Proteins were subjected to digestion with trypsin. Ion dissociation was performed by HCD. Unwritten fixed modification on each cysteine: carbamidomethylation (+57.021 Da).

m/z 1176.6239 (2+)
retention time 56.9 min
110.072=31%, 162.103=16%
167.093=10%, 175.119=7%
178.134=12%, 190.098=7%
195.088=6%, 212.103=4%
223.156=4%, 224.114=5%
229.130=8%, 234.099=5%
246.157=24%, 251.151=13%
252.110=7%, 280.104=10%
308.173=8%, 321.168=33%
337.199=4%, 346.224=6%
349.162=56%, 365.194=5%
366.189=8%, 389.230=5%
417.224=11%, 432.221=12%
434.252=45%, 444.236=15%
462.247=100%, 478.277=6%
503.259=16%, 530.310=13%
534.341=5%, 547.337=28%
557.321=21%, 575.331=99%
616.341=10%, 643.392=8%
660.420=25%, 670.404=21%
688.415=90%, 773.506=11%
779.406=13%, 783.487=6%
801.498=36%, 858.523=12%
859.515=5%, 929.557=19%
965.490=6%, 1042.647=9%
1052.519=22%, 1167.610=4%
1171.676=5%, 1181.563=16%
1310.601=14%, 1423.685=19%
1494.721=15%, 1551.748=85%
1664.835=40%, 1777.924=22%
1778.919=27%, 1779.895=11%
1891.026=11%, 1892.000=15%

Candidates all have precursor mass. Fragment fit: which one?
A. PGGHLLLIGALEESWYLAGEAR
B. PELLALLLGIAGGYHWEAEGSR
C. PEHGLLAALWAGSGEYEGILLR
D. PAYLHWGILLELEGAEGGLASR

A. Matched b and y ions: 25 for A, 1 for B, 1 for C and 1 for D.

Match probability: 99%
Assigned peaks:
ion	m/z
b5	462.247
b6	575.331
b7	688.415
y14	1551.748
b4	349.162
a5	434.252
y15	1664.835
b8	801.498
a4	321.168
immonium H	110.072
a6	547.337
y16 13C	1778.919
a7	660.420
y2	246.157
y9	1052.519
y16	1777.924
b7-18	670.404
b6-18	557.321
y12	1423.685
b10	929.557
y10	1181.563
y5	503.259
y13	1494.721
b5-18	444.236
y11	1310.601
int. HL	251.151
y7	779.406
b9	858.523
y4	432.221
a8	773.506
y6	616.341
int. GH-28	167.093
b11	1042.647
int. GHL	308.173
y2-17	229.130
y1	175.119
int. GGH	252.110
b8-18	783.487
y8	965.490
int. GH	195.088
int. GGHL	365.194
b12	1171.676
b3	212.103
prec-18(2+)	1167.610
int. HL-28	223.156